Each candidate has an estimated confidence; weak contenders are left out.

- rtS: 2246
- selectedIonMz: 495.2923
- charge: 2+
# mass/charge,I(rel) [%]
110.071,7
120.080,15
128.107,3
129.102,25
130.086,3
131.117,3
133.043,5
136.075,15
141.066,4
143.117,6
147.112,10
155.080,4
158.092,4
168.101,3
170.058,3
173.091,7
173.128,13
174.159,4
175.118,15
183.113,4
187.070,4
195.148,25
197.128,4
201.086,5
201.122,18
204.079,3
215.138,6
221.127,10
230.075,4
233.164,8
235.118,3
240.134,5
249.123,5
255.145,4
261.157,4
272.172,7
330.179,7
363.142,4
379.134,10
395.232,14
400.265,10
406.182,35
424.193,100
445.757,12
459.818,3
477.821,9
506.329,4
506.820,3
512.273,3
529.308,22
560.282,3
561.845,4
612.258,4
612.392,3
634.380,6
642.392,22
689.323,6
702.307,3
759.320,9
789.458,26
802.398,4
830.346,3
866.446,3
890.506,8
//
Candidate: VTFIEKPR
Confidence: 99%
Runners-up: nothing close
Modifications: none; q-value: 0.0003; Observed mass: 988.570 Da; Order taken from the database: none
What each peak is: y1 175.12 | y2 272.17 | y3 400.27 | y4 529.31 | y5 642.39 | y6 789.46 | y6^2 395.23 | y7 890.51 | y7^2 445.76 | b2 201.12 | y1-NH3 158.09 | y2-NH3 255.15 | b2-H2O 183.11 | b3-H2O 330.18 | a2 173.13 | F immonium 120.08

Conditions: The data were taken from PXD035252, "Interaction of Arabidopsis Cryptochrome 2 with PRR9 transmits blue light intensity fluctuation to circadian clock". Sample source (organism): Arabidopsis thaliana. The study asks how blue light intensity reaches the Arabidopsis circadian clock, showing that CRY2 binds the clock protein PRR9 and limits its phosphorylation. Immunoprecipitation-mass spectrometry of PRR9-GFP from blue-light-exposed transgenic seedlings, in biological replicates, was used to map in vivo PRR9 phosphorylation sites. Experimental condition: genotype: PRR9:PRR9-GFP transgenic; material: seedlings; treatment: blue light 40 µmol m-2 s-1; time: 5 h blue light from ZT0 (ZT5); medium: MS medium with 3% sucrose; extract: GFP-Trap immunoprecipitation of PRR9-GFP, on-bead trypsin digest. Cleavage enzyme: trypsin. Fragmentation was carried out by HCD, with Orbitrap Fusion Lumos as the instrument.